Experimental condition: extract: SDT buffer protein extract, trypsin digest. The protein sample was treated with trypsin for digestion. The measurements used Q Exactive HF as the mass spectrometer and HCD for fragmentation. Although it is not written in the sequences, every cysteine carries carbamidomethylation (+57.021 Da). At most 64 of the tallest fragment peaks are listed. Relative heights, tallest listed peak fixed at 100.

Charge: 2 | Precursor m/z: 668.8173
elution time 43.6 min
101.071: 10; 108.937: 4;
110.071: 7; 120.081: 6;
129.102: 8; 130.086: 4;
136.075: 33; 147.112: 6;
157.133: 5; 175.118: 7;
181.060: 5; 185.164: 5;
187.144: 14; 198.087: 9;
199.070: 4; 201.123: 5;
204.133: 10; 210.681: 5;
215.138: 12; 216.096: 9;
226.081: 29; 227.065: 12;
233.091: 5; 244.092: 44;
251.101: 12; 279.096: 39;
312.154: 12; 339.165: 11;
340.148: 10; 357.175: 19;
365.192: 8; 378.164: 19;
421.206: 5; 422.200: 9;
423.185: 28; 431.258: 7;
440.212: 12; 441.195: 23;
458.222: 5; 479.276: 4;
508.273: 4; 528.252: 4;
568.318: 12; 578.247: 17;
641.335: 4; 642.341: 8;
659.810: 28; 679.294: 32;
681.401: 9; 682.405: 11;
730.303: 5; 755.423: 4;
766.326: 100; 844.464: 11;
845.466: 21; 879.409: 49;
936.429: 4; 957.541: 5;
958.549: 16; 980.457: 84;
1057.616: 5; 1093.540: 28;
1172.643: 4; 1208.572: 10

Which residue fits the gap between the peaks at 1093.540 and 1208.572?
Observed 115.032, residue mass 115.027, matched to aspartate (D).

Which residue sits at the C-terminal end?
R (arginine).

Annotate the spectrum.
175.118 -> y1 +R, 578.247 -> y4 +GCW, 679.294 -> y5 +T, 340.148 -> y5 2+, 766.326 -> y6 +S, 879.409 -> y7 +L, 440.212 -> y7 2+, 980.457 -> y8 +T, 1093.540 -> y9 +I, 1208.572 -> y10 +D, 244.092 -> b2 +QD, 357.175 -> b3 +I, 458.222 -> b4 +T, 226.081 -> b2-H2O, 227.065 -> b2-NH3, 339.165 -> b3-H2O, 441.195 -> b4-NH3, 101.071 -> a1, 216.096 -> a2, 659.810 -> prec-H2O 2+, 187.144 -> internal-IT-CO, 201.123 -> internal-LS, 215.138 -> internal-IT

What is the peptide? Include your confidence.
QDITLSTGCWR 99%

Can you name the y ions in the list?
y1, y4, y5, y6, y7, y8, y9 and y10.

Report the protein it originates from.
Metalloendopeptidase (LOC116301401, A0A6P8IHZ4, Actinia tenebrosa), residues 135 to 145.

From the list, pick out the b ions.
b2, b3 and b4.

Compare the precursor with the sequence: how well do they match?
Theoretical m/z 668.8193; mass error -3.1 ppm.